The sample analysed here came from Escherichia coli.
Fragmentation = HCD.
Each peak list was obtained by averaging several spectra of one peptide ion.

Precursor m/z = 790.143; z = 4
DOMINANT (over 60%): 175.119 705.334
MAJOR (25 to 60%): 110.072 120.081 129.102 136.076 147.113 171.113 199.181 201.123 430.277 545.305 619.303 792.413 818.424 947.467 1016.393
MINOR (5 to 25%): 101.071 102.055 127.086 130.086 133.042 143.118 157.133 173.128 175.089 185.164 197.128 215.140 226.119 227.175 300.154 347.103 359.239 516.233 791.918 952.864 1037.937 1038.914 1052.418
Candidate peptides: {"KLGVDIDNLLCSQPDTGEQALEIC[Carbamidomethyl]DALAR": 0.90}
Mods: carbamidomethylation on C24 | Formula: C132H221N37O48S2 | Share of listed intensity explained: 41% | Bond coverage: 7 of 28 | Protein match: Protein RecA (recA, P0A7G6) | Residues: 107-135 | Order not fixed by the main ion series: K1-L21, L27-A28
What each peak is:
* 101.071 = immonium Q
* 102.055 = immonium E
* 133.042 = immonium C(cam)
* 175.119 = y1
* 300.154 = DAL internal
* 347.103 = C[Carbamidomethyl]DA internal
* 359.239 = y3
* 430.277 = y4
* 545.305 = y5
* 705.334 = y6
* 818.424 = y7
* 947.467 = y8